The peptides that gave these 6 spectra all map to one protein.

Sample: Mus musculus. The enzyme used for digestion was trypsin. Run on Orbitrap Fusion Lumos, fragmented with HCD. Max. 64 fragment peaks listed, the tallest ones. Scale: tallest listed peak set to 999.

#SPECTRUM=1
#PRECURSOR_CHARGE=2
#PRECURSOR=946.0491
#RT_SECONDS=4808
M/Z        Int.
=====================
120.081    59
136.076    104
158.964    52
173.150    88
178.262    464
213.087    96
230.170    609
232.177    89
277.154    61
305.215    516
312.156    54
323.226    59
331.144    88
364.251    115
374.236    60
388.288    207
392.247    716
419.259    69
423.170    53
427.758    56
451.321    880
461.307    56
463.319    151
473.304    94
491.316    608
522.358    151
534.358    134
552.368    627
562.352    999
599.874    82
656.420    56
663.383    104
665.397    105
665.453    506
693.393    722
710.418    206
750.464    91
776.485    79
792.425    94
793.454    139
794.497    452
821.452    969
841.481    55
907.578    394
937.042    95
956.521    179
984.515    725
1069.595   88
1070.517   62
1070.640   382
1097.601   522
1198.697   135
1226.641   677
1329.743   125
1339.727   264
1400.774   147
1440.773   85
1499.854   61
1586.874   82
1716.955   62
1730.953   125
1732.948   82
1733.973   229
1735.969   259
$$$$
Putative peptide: [TMTpro]-SVAMQYLELTK[TMTpro] [very high]
Fragment matches:
mz,ion
562.352,b3
821.452,b5
451.321,y1
984.515,b6
693.393,b4
392.247,b1
1226.641,b8
552.368,y2
491.316,b2
1097.601,b7
305.215,tag ion
665.453,y3
794.497,y4
907.578,y5
1070.640,y6
1339.727,b9
956.521,a6
463.319,a2
1400.774,y9
793.454,a5
1198.697,y7
534.358,a3
1329.743,y8
364.251,a1
665.397,a4
136.076,immonium Y
937.042,precursor-H2O++
473.304,b2-H2O
331.144,AMQ internal
1440.773,b10
776.485,y4-H2O
277.154,YL internal
1499.854,y10
423.170,MQY internal

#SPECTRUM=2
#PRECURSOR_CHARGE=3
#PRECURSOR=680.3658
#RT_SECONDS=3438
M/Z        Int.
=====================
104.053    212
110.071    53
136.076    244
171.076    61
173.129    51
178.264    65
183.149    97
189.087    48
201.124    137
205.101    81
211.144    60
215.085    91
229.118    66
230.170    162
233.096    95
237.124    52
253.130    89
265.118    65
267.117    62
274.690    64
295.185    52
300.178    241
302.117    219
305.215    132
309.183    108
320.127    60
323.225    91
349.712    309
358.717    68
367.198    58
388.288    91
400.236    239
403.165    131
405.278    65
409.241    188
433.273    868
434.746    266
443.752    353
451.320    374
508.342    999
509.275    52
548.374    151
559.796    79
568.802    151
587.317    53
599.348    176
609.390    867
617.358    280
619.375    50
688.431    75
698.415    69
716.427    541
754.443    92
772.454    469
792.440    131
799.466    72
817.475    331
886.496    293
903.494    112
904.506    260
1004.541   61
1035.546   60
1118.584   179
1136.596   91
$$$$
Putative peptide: [TMTpro]-QPSVTSMTMYTGK[TMTpro] [very high]
Fragment matches:
mz,ion
508.342,y2
433.273,b1
609.390,y3
716.427,b4
772.454,y4
451.320,y1
817.475,b5
886.496,b6-H2O
617.358,b3
904.506,b6
136.076,immonium Y
302.117,TSM-H2O internal
104.053,immonium M
1118.584,b8-H2O
599.348,b3-H2O
201.124,VT internal
305.215,tag ion
903.494,y5
233.096,MT internal
754.443,y4-H2O
215.085,MT-H2O internal
1136.596,b8
205.101,MT-CO internal
688.431,a4
799.466,b5-H2O
698.415,b4-H2O
405.278,a1
265.118,YT internal
171.076,TS-H2O internal
1004.541,y6
320.127,TSM internal
1035.546,b7
237.124,YT-CO internal
173.129,VT-CO internal
189.087,TS internal

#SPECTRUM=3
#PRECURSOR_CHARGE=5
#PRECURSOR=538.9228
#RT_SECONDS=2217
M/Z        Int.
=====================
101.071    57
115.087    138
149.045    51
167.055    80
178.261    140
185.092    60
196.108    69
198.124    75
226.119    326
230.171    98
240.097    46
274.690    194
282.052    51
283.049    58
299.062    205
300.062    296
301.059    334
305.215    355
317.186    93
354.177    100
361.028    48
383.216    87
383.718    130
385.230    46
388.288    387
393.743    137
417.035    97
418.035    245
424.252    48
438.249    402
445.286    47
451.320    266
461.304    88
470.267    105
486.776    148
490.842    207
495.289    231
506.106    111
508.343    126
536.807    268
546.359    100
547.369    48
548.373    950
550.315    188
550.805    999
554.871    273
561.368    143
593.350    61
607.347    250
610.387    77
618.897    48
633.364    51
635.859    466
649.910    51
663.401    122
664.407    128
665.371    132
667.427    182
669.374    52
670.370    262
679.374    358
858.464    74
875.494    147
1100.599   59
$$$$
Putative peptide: [TMTpro]-RGDLEPQLGSPQQK[TMTpro]PK[TMTpro] [very high]
Fragment matches:
mz,ion
550.805,b7++
548.373,y2
635.859,b9++
438.249,b5++
679.374,b10++
305.215,tag ion
226.119,PQ internal
554.871,y4++
451.320,y1
670.370,b10-H2O++
607.347,b8++
490.842,y3++
274.690,y2++
667.427,y6++
486.776,b6++
875.494,b5
561.368,QK[TMTpro] internal
354.177,PQQ internal
546.359,y4-NH3++
317.186,b3++
610.387,y5-NH3++
198.124,PQ-CO internal
858.464,b5-NH3
185.092,SP internal
1100.599,b7
101.071,immonium Q
633.364,b3
618.897,y5++
445.286,y6+++

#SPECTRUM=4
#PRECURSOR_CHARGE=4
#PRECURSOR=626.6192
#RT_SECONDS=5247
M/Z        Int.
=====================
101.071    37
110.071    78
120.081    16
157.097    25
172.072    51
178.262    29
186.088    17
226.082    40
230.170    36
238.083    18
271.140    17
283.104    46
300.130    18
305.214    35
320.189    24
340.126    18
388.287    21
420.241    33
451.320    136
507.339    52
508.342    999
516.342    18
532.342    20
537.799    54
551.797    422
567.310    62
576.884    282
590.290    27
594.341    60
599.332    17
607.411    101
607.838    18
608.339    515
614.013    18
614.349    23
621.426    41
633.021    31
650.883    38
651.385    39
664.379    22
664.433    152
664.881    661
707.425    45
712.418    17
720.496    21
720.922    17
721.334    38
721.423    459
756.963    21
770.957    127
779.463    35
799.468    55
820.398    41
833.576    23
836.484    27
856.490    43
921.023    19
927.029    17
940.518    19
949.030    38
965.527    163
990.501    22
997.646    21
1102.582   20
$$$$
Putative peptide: [TMTpro]-DFVLGEHLLLVGNQGVGK[TMTpro] [very high]
Fragment matches:
mz,ion
508.342,y2
664.881,b9++
608.339,b8++
721.423,b10++
551.797,b7++
965.527,b6
664.433,y4
451.320,y1
770.957,b11++
607.411,y3
110.071,immonium H
567.310,b2
799.468,b12++
172.072,GN internal
856.490,b13++
949.030,b15++
101.071,immonium Q
305.214,tag ion
779.463,b4
420.241,b1
836.484,b5
157.097,VG internal
1102.582,b7
940.518,b15-NH3++
300.130,GNQ internal
712.418,b10-H2O++
186.088,QG internal
271.140,VGN internal
599.332,b8-H2O++
120.081,immonium F

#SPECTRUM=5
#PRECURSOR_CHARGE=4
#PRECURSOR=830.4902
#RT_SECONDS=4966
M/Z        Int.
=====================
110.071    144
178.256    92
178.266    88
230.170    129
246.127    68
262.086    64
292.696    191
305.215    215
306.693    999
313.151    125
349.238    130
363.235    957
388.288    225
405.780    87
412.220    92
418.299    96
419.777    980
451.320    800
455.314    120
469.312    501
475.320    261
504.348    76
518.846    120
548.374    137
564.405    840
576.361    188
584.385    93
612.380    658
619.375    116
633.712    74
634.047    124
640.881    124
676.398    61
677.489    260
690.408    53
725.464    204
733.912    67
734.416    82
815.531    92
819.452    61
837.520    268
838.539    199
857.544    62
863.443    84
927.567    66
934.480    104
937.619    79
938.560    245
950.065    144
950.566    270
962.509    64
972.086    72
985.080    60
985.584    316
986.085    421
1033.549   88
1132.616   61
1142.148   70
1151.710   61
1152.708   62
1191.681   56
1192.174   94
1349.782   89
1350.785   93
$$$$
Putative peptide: [TMTpro]-LGHILVVDEADK[TMTpro]APTNVTC[Carbamidomethyl]ILK[TMTpro] [very high]
Fragment matches:
mz,ion
306.693,b3++
419.777,b5++
363.235,b4++
564.405,y2
451.320,y1
612.380,b3
469.312,b6++
986.085,b13++ iso1
985.584,b13++
950.566,b12++ iso1
837.520,y4
475.320,b2
677.489,y3
938.560,y5
305.215,tag ion
725.464,b4
576.361,b8++
110.071,immonium H
950.065,b12++
313.151,PTN internal
640.881,b9++
634.047,b12+++ iso1
518.846,b7++
619.375,ADK[TMTpro] internal
418.299,b1
1350.785,y9 iso1
584.385,a3
412.220,PTNV internal
1349.782,y9
734.416,b11++ iso1
937.619,b6
504.348,K[TMTpro]A internal
633.712,b12+++
733.912,b11++
262.086,TC[Carbamidomethyl] internal
1152.708,b8 iso1
1151.710,b8
676.398,b10++
690.408,ADK[TMTpro]A internal

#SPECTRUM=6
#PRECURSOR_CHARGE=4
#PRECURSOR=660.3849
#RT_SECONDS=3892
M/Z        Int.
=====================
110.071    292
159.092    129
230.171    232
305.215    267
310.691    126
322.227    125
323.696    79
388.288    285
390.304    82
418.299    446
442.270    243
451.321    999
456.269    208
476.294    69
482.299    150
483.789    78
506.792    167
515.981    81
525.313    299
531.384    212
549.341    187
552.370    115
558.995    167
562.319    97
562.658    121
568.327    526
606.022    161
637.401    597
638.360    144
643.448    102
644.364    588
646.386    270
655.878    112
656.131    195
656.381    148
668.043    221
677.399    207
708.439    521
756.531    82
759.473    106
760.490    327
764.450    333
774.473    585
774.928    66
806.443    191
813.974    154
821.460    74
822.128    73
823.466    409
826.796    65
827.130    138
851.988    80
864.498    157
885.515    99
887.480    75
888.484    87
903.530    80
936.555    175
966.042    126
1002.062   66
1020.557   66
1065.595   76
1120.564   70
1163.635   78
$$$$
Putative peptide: [TMTpro]-LLQDHTK[TMTpro]EELDAWK[TMTpro] [very high]
Fragment matches:
mz,ion
451.321,y1
637.401,y2
644.364,b11+++
774.473,b4
568.327,b9+++
708.439,y3
418.299,b1
823.466,y4
525.313,b8+++
110.071,immonium H
305.215,tag ion
668.043,b12+++
531.384,b2
456.269,b5++
656.131,precursor-NH3++++
806.443,y4-NH3
936.555,y5
506.792,b6++
606.022,b10+++
864.498,y9++
813.974,y8++
482.299,b7+++
656.381,precursor-NH3++++ iso1
159.092,immonium W
310.691,y2-NH3++
966.042,b11++
655.878,precursor-H2O++++
390.304,a1
851.988,b9++
1065.595,y6

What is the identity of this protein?
von Willebrand factor A domain-containing protein 8 (Vwa8, Q8CC88).